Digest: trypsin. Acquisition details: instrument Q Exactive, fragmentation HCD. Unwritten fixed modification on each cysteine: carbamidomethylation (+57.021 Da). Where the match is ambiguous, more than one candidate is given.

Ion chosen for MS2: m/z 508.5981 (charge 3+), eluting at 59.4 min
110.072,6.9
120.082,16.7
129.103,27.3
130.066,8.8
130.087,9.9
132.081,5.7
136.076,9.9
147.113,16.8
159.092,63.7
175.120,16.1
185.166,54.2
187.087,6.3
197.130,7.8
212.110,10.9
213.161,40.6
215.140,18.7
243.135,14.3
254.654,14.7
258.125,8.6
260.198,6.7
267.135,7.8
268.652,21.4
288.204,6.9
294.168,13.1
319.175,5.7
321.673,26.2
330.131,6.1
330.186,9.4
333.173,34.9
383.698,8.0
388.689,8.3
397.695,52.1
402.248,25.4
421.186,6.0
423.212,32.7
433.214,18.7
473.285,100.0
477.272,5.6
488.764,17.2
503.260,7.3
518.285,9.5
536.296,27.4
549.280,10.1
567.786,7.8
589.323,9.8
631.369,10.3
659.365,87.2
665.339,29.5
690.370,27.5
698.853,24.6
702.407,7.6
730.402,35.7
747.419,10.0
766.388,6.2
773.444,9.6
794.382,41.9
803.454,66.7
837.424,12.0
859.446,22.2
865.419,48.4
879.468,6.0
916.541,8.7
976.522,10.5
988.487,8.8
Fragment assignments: imm. H at 110.072, imm. W at 159.092, y1 at 175.120, b3++ at 212.110, int. EL-CO at 215.140, int. EL at 243.135, int. AW at 258.125, b4++ at 268.652, y2 at 288.204, b2 at 294.168, y5-NH3++ at 321.673, int. EEA at 330.131, y5++ at 330.186, b5++ at 333.173, b6-H2O++ at 388.689, b6++ at 397.695, y3 at 402.248, b3 at 423.212, b7++ at 433.214, y4 at 473.285, b4-H2O at 518.285, b4 at 536.296, y5 at 659.365, b5 at 665.339, y6 at 730.402, a6 at 766.388, b6 at 794.382, a7 at 837.424, y7 at 859.446, b7 at 865.419, y8 at 988.487
Possible peptides:
1. RHELEEAWANLR: 99%
PTMs: none; Monoisotopic mass: 1522.7641 Da; Mass error: +5.5 ppm; Cleavages seen: 10 of 11; Observed mass: 1522.772 Da; Order not shown by the fragments: R1-H2